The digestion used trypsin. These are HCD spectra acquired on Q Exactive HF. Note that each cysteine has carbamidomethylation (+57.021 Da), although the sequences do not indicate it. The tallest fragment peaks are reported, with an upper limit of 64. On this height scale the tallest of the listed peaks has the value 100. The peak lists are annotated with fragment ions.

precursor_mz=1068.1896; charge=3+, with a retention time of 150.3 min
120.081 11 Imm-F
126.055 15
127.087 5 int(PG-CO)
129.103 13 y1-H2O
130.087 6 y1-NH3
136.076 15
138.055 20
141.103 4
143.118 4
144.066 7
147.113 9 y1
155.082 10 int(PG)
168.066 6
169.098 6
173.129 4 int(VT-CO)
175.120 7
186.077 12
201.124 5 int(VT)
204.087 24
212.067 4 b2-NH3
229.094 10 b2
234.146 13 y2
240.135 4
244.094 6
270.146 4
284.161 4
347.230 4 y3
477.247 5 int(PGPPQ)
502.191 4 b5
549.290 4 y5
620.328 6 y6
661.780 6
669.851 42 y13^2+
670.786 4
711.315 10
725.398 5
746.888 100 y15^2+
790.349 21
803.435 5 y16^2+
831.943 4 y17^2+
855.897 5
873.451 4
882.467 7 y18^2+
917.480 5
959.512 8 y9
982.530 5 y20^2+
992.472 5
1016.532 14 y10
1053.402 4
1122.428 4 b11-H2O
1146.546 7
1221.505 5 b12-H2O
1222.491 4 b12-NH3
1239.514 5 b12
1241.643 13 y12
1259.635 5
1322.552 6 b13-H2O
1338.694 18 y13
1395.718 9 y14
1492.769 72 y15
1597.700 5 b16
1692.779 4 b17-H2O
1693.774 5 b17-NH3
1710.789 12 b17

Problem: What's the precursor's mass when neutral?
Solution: Applying (m/z − 1.00728) × 3 yields 3201.547 Da.

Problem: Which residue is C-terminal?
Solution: K, that is, lysine.

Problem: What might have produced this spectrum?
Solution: NNSGETSDTFSVTVTGLPGPPQGPLEASDISK
Confidence: almost certain, 99%
Other contenders: none in contention

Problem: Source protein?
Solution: Hemolin (A0A8R2M820), residues 8380 to 8411 (not unique: other genes encoding it, 1).

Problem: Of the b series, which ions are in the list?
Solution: b2, b5, b12, b16 and b17.